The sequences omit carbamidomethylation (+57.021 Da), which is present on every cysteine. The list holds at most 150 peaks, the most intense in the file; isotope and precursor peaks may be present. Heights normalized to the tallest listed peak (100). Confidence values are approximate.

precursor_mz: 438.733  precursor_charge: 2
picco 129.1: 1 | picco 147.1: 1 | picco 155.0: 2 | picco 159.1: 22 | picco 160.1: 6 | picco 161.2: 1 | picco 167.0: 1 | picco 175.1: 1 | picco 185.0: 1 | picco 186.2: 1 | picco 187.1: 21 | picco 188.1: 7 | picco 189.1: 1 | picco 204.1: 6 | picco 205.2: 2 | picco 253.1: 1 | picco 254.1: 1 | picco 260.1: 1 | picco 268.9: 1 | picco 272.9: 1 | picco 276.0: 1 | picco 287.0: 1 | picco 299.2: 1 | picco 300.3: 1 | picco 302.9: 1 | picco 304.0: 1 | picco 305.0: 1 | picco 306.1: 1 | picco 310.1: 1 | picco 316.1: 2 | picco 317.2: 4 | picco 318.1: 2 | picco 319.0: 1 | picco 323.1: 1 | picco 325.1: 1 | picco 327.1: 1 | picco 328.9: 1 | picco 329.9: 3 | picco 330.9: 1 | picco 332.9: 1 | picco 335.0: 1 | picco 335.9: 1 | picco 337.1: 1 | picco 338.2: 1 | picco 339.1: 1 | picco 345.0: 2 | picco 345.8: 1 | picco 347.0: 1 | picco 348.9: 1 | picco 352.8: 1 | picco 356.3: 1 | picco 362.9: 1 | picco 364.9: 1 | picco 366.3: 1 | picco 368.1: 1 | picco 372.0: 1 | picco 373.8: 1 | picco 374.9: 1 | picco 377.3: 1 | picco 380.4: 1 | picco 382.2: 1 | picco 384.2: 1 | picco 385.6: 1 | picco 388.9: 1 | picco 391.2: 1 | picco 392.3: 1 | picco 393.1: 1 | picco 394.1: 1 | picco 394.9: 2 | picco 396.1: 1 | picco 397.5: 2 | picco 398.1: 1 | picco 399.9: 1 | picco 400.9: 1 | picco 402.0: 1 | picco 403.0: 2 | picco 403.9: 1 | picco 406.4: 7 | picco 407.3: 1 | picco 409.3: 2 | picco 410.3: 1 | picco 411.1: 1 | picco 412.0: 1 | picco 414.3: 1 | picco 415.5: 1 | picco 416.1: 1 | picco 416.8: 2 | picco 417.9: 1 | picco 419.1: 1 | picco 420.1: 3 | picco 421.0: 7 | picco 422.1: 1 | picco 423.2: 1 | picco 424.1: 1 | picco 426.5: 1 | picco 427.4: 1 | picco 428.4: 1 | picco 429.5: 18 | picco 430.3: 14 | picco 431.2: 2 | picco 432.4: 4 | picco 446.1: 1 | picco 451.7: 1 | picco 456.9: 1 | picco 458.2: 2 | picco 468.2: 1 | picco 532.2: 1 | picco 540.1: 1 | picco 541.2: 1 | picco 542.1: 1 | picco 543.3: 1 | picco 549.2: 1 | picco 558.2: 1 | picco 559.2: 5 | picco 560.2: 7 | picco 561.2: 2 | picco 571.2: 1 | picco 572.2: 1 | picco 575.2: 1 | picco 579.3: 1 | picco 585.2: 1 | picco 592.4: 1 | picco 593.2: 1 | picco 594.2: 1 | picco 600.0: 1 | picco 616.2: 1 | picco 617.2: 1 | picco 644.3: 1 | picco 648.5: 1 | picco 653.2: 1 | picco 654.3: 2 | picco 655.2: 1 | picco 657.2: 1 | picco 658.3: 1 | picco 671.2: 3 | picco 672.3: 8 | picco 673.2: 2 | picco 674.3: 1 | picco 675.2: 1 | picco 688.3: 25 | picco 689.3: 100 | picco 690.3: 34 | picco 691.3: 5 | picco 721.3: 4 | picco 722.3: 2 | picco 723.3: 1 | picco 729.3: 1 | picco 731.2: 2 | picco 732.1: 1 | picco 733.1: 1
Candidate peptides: {"FGINQP[Oxidation]GK": 0.90}
Mods: oxidation on P6; Calculated mass: 875.4501 Da; Explained intensity: 17%; Residues the ladder does not order: F1-G2, N4-Q5, G7-K8
Explained peaks:
187.1	b2-H2O or y2-NH3
204.1	y2
317.2	y3
429.5	precursor-H2O^2
559.2	y5
560.2	b5
561.2	b5 iso1
654.3	y6-H2O
655.2	y6-H2O iso1
672.3	y6

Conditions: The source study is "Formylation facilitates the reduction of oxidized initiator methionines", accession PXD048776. Source organism: Escherichia coli. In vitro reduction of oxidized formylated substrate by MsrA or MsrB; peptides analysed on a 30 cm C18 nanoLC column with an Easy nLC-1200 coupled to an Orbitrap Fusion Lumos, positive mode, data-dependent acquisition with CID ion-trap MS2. Sample details: method: C18 nanoLC, Orbitrap Fusion Lumos, positive mode, DDA CID. The peptides come from proteins digested with trypsin. Fragmentation = CID. Fragments were measured at unit resolution, so match them within 0.5 m/z.